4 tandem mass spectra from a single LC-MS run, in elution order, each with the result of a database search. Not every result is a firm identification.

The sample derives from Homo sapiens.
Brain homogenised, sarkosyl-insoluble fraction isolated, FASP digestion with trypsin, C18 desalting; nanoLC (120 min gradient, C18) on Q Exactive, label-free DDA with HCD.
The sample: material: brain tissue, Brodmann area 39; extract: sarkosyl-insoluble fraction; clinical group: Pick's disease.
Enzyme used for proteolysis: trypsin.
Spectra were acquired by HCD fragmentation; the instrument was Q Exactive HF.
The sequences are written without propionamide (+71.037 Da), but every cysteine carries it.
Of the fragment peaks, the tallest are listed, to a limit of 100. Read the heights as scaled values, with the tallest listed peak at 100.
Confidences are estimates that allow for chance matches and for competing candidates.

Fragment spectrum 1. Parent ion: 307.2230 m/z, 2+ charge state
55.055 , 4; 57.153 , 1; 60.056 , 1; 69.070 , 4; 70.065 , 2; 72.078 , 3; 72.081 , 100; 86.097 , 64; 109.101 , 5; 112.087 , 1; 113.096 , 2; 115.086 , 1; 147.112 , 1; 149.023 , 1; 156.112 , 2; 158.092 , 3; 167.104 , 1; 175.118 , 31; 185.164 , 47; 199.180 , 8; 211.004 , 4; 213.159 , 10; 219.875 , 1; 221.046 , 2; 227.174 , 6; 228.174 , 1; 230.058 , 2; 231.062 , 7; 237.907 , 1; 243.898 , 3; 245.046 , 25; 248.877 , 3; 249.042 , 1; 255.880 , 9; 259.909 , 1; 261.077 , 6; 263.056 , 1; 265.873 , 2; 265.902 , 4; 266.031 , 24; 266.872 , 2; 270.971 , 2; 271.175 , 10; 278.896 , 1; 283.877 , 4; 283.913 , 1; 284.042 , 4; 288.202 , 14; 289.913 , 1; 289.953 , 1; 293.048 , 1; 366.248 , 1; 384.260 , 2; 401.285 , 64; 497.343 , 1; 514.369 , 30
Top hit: unidentified
Measured neutral mass: 612.431 Da

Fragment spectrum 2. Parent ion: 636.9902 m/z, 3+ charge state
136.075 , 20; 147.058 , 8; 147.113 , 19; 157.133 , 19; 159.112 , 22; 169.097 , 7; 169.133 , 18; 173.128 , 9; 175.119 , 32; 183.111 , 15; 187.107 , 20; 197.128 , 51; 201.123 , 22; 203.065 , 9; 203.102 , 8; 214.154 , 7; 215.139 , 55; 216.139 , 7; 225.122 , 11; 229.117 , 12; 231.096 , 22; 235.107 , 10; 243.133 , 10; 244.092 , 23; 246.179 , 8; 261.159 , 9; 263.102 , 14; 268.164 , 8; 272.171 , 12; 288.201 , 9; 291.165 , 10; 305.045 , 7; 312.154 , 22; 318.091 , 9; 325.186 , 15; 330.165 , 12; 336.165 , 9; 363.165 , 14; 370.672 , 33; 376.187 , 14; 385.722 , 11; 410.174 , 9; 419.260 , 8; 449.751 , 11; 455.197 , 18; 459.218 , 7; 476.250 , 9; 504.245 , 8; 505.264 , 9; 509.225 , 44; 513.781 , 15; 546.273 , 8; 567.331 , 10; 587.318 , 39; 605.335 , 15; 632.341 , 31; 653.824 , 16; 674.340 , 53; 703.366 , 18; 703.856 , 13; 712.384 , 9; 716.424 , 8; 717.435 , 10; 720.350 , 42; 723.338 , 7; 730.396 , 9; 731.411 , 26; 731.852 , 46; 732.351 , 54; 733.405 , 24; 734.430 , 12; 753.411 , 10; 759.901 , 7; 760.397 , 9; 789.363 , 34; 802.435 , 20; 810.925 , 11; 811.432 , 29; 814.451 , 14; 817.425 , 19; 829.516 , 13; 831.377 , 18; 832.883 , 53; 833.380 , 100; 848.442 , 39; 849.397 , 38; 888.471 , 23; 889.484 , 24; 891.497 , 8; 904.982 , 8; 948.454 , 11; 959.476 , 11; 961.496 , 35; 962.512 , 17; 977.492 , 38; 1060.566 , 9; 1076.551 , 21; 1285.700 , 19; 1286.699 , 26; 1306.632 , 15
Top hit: unassigned
Measured neutral mass: 1907.949 Da

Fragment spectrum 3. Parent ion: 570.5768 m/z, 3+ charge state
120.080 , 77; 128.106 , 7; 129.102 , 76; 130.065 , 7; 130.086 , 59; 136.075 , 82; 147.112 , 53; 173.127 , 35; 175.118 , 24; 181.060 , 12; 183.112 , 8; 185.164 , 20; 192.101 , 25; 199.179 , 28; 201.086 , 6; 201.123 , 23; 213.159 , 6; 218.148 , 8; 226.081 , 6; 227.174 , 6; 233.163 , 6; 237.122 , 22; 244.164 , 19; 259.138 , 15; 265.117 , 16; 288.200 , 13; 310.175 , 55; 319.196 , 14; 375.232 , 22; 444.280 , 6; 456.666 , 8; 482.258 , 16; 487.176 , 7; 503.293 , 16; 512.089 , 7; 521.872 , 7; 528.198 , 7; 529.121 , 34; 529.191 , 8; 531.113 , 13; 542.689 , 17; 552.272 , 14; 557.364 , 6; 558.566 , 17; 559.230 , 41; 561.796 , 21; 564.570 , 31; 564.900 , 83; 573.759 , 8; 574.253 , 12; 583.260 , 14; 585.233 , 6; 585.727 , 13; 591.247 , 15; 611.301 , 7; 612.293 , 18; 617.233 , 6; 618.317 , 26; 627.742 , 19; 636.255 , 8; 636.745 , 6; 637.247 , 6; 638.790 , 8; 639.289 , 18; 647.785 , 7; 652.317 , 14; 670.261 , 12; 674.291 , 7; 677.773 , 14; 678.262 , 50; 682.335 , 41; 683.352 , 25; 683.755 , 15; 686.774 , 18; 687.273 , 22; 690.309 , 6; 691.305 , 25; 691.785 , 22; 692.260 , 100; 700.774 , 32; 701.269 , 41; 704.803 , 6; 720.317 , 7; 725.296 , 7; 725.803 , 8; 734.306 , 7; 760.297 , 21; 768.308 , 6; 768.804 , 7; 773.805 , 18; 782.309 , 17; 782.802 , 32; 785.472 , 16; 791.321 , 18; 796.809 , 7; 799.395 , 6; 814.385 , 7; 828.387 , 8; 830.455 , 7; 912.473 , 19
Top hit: no reliable match
Measured neutral mass: 1708.709 Da

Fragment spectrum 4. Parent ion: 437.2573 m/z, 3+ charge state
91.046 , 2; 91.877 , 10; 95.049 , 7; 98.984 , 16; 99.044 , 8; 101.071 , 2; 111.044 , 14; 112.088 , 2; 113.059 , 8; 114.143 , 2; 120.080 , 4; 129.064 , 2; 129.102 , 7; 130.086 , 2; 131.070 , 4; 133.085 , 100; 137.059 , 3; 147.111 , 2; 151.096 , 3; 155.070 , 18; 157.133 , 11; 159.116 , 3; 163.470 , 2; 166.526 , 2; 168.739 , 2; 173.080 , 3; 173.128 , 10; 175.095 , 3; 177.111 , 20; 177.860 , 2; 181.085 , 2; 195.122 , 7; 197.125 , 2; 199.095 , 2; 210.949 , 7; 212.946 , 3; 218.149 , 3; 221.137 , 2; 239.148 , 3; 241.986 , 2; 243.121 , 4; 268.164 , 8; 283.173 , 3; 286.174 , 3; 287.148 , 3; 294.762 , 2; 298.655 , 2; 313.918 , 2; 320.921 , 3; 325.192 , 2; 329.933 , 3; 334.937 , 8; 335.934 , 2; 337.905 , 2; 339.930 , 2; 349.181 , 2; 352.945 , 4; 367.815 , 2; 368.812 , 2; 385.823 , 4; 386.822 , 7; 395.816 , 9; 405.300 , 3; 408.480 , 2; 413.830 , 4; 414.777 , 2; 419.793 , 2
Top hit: no peptide assigned
Measured neutral mass: 1308.750 Da